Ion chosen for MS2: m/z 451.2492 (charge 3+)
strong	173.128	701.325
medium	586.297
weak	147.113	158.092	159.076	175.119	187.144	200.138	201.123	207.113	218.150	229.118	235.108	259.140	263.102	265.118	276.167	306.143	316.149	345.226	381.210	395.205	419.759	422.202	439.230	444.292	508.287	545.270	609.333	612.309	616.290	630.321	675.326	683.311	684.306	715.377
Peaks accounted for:
158.092 → y1-NH3
175.119 → y1
395.205 → y3
508.287 → y4
609.333 → y5
612.309 → b6-H2O
630.321 → b6
Rank 1: IRDSGTITLGYR
Conf.: 90%
Modified residues: none
Calculated mass: 1350.7256 Da
Mass error: +0.2 ppm
Intensity explained: 7%
Backbone bonds with an ion: 5 of 11
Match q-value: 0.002
Protein: Glutamate/aspartate transport protein (ABC superfamily, peri_bind) high affinity periplasmic solute-binding protein (gltI, Q1LEI1)
Species: Cupriavidus metallidurans
Measured neutral mass: 1350.726 Da
Probably mixed in: SIDFYTR (2+), giving b2 201.123, y2 276.167, b3 316.149, y3 439.230, y4 586.297, y5 701.325

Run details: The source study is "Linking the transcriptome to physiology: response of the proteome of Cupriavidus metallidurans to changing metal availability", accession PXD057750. Origin (species): Cupriavidus metallidurans CH34. The sample: medium: Tris-buffered mineral salt medium with sodium gluconate. Digestion enzyme: trypsin. Tandem mass spectra were obtained on Orbitrap Exploris 480 by means of HCD fragmentation.